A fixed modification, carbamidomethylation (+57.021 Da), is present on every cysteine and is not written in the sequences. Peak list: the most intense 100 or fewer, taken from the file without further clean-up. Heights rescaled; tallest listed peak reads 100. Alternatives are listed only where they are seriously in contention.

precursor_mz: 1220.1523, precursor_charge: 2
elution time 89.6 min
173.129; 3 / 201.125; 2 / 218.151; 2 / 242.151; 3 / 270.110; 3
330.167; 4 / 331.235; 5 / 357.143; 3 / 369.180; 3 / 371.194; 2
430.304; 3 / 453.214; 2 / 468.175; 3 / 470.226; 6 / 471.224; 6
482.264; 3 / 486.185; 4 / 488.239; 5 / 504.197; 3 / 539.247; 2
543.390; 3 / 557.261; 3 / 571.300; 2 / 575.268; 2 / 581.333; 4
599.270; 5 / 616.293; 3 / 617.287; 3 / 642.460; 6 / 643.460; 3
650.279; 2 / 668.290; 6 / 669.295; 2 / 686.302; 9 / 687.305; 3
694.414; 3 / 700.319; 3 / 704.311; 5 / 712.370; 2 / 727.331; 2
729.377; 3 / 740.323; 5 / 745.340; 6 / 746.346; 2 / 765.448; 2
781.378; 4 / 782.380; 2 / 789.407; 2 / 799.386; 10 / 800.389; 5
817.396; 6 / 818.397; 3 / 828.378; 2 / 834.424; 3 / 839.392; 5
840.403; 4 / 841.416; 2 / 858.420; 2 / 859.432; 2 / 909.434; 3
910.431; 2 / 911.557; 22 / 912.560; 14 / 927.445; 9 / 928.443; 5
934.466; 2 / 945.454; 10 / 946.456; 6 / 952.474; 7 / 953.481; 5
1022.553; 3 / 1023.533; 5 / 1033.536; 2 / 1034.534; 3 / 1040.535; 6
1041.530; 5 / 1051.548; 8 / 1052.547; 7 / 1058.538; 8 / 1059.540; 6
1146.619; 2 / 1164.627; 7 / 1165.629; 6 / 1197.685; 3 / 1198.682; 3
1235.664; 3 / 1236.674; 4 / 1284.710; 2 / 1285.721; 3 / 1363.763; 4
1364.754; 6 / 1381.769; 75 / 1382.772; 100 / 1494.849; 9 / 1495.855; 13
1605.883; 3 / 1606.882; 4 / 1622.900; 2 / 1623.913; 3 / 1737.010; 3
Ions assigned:
| m/z | ion |
|---|---|
| 218.15 | y2 +AK |
| 331.24 | y3 +L |
| 430.30 | y4 +V |
| 543.39 | y5 +L |
| 642.46 | y6 +V |
| 911.56 | y9 +PGD |
| 1197.69 | y12 +GTQ |
| 1284.71 | y13 +S |
| 1381.77 | y14 +P |
| 1494.85 | y15 +I |
| 1622.90 | y16 +Q |
| 201.13 | b2 +TV |
| 330.17 | b3 +E |
| 488.24 | b5 +GT |
| 575.27 | b6 +S |
| 704.31 | b7 +E |
| 817.40 | b8 +L |
| 945.45 | b9 +Q |
| 1058.54 | b10 +I |
| 1363.76 | y14-H2O |
| 1364.75 | y14-NH3 |
| 1605.88 | y16-NH3 |
| 369.18 | b4-H2O |
| 470.23 | b5-H2O |
| 557.26 | b6-H2O |
| 686.30 | b7-H2O |
| 799.39 | b8-H2O |
| 927.45 | b9-H2O |
| 1040.54 | b10-H2O |
| 173.13 | a2 |
| 242.15 | int(LQ) |
| 270.11 | int(PGD) |
| 371.19 | int(ELQ) |
| 471.22 | int(PSGTQ) |
| 482.26 | int(PGDVL) |
| 581.33 | int(PGDVLV) |
| 643.46 | y6 M+1 |
| 687.31 | b7-H2O M+1 |
| 800.39 | b8-H2O M+1 |
| 818.40 | b8 M+1 |
| 912.56 | y9 M+1 |
| 928.44 | b9-H2O M+1 |
| 946.46 | b9 M+1 |
| 1041.53 | b10-H2O M+1 |
| 1059.54 | b10 M+1 |
| 1198.68 | y12 M+1 |
| 1285.72 | y13 M+1 |
| 1382.77 | y14 M+1 |
| 1495.86 | y15 M+1 |
| 1606.88 | y16-NH3 M+1 |
| 1623.91 | y16 M+1 |
Match: TVEGTSELQIPSGTQPGDVLVLAK
Confidence: 99%
Other candidates: none close
PTMs: none
Precursor mass error: -0.2 ppm
Cleavages seen: 16 of 23
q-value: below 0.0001
Order not shown by the fragments: T1-V2, G4-T5, G13-Q15, P16-D18, A23-K24

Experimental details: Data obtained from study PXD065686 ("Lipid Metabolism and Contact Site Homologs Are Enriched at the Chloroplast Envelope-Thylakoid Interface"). The sample originates from Lathyrus oleraceus. Enzymatic digestion was performed using trypsin. MS used: Orbitrap Eclipse.